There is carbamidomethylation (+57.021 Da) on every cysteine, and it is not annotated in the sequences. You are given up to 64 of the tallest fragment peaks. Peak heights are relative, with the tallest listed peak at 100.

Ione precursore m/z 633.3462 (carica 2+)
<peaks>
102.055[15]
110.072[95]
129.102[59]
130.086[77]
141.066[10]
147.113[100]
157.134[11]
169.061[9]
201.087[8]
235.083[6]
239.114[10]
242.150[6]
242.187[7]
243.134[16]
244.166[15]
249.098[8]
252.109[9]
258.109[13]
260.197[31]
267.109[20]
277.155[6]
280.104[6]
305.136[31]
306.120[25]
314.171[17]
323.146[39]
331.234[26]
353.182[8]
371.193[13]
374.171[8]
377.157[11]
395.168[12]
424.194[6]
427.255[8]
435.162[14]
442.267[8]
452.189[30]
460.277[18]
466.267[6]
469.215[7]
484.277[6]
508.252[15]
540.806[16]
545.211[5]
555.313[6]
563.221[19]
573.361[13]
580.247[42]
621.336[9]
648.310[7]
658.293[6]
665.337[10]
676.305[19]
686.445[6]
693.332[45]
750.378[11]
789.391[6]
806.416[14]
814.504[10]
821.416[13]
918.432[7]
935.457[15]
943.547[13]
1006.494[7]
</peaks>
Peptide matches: {"ANHEQIIEAIK": "99%"}
Calculated mass: 1264.6776 Da
Precursor error: +0.2 ppm
Cleavages seen: 9 of 10
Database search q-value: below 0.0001
Protein: Large ribosomal subunit protein bL12 (rplL, P66061)
Protein positions: 2-12
Species: Staphylococcus aureus
Stretches of unproven order: A1-N2
Peak labels: y1 147.113, y2 260.197, y3 331.234, y4 460.277, y5 573.361, y6 686.445, y7 814.504, y8 943.547, y9^2+ 540.806, b3 323.146, b4 452.189, b5 580.247, b6 693.332, b7 806.416, b8 935.457, b9 1006.494, y1-H2O 129.102, y1-NH3 130.086, y2-H2O 242.187, y4-H2O 442.267, b2-NH3 169.061, b3-H2O 305.136, b3-NH3 306.120, b4-NH3 435.162, b5-NH3 563.221, b6-NH3 676.305, b7-NH3 789.391, b8-NH3 918.432, a4 424.194, a6 665.337, int(EA) 201.087, int(HE-CO) 239.114, int(QI) 242.150, int(IE) 243.134, int(HE-H2O) 249.098, int(NH) 252.109, int(EQ) 258.109, int(HE) 267.109, int(IEA) 314.171, int(EQI-H2O) 353.182, int(EQI) 371.193, int(HEQ-H2O) 377.157, int(HEQ) 395.168, int(IIEA) 427.255, int(EQII) 484.277, int(HEQI) 508.252, immonium E 102.055, immonium H 110.072

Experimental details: The sample derives from Staphylococcus aureus. Protease used: trypsin. Acquired on Q Exactive HF.